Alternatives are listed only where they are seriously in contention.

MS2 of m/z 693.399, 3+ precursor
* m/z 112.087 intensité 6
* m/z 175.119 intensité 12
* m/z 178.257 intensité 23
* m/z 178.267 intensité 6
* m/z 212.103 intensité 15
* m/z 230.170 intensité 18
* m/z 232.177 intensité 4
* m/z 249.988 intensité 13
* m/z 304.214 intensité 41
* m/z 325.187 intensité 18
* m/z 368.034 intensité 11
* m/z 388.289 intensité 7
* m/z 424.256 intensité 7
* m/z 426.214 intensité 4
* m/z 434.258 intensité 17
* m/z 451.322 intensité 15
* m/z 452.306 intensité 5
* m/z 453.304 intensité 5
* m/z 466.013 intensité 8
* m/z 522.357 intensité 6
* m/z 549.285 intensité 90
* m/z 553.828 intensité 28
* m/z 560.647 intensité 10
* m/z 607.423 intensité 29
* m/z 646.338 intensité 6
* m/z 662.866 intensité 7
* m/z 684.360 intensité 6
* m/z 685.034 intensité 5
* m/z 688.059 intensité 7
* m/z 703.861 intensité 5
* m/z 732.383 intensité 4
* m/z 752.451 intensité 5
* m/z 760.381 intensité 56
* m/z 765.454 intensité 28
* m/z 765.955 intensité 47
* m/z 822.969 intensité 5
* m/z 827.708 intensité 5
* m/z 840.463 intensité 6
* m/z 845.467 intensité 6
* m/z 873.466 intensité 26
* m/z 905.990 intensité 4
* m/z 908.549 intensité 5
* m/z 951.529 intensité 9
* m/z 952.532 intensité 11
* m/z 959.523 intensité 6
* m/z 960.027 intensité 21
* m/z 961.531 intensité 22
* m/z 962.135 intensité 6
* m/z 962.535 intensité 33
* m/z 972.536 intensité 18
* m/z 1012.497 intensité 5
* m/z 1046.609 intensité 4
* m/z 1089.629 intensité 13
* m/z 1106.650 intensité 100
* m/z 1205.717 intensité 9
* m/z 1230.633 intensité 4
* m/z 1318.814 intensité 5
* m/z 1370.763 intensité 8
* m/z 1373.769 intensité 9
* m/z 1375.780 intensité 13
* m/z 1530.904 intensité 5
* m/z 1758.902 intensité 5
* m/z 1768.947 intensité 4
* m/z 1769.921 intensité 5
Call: (tmtpro)-EDPNLVPSISN(deam)K(tmtpro)R 0.99
Modifications: a TMTpro tag on the N-terminus, deamidation on N11 and a TMTpro tag on K12
Elemental formula: C78[13C]14H154N20[15N]4O29
Calculated monoisotopic mass: 2077.1665 Da
Order not fixed by the main ion series: P7-N11
Annotated peaks:
* m/z 112.087 intensité 6 (imm(R-NH3))
* m/z 175.119 intensité 12 (y1)
* m/z 178.257 intensité 23 (?)
* m/z 178.267 intensité 6 (?)
* m/z 212.103 intensité 15 (internal-PN)
* m/z 230.170 intensité 18 (?)
* m/z 232.177 intensité 4 (?)
* m/z 249.988 intensité 13 (?)
* m/z 304.214 intensité 41 (y2(2+))
* m/z 325.187 intensité 18 (internal-PNL)
* m/z 368.034 intensité 11 (?)
* m/z 388.289 intensité 7 (?)
* m/z 424.256 intensité 7 (internal-PNLV)
* m/z 426.214 intensité 4 (?)
* m/z 434.258 intensité 17 (b1)
* m/z 451.322 intensité 15 (?)
* m/z 452.306 intensité 5 (?)
* m/z 453.304 intensité 5 (?)
* m/z 466.013 intensité 8 (?)
* m/z 522.357 intensité 6 (?)
* m/z 549.285 intensité 90 (b2)
* m/z 553.828 intensité 28 (y7(2+))
* m/z 560.647 intensité 10 (?)
* m/z 607.423 intensité 29 (y2)
* m/z 646.338 intensité 6 (b3)
* m/z 662.866 intensité 7 (?)
* m/z 684.360 intensité 6 (?)
* m/z 685.034 intensité 5 (?)
* m/z 688.059 intensité 7 (?)
* m/z 703.861 intensité 5 (?)
* m/z 732.383 intensité 4 (a4)
* m/z 752.451 intensité 5 (?)
* m/z 760.381 intensité 56 (b4)
* m/z 765.454 intensité 28 (y11(2+))
* m/z 765.955 intensité 47 (y11(2+) isotope)
* m/z 822.969 intensité 5 (y12(2+))
* m/z 827.708 intensité 5 (?)
* m/z 840.463 intensité 6 (?)
* m/z 845.467 intensité 6 (a5)
* m/z 873.466 intensité 26 (b5)
* m/z 905.990 intensité 4 (?)
* m/z 908.549 intensité 5 (?)
* m/z 951.529 intensité 9 (?)
* m/z 952.532 intensité 11 (b12(2+))
* m/z 959.523 intensité 6 (?)
* m/z 960.027 intensité 21 (?)
* m/z 961.531 intensité 22 (?)
* m/z 962.135 intensité 6 (?)
* m/z 962.535 intensité 33 (?)
* m/z 972.536 intensité 18 (b6)
* m/z 1012.497 intensité 5 (?)
* m/z 1046.609 intensité 4 (?)
* m/z 1089.629 intensité 13 (y7-NH3)
* m/z 1106.650 intensité 100 (y7)
* m/z 1205.717 intensité 9 (y8)
* m/z 1230.633 intensité 4 (?)
* m/z 1318.814 intensité 5 (y9)
* m/z 1370.763 intensité 8 (?)
* m/z 1373.769 intensité 9 (?)
* m/z 1375.780 intensité 13 (?)
* m/z 1530.904 intensité 5 (?)
* m/z 1758.902 intensité 5 (?)
* m/z 1768.947 intensité 4 (?)
* m/z 1769.921 intensité 5 (?)

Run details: This one is from Mus musculus. Experimental condition: material: heart. Digested with trypsin. The fragmentation method was HCD, and the measurements were made on Orbitrap Fusion Lumos.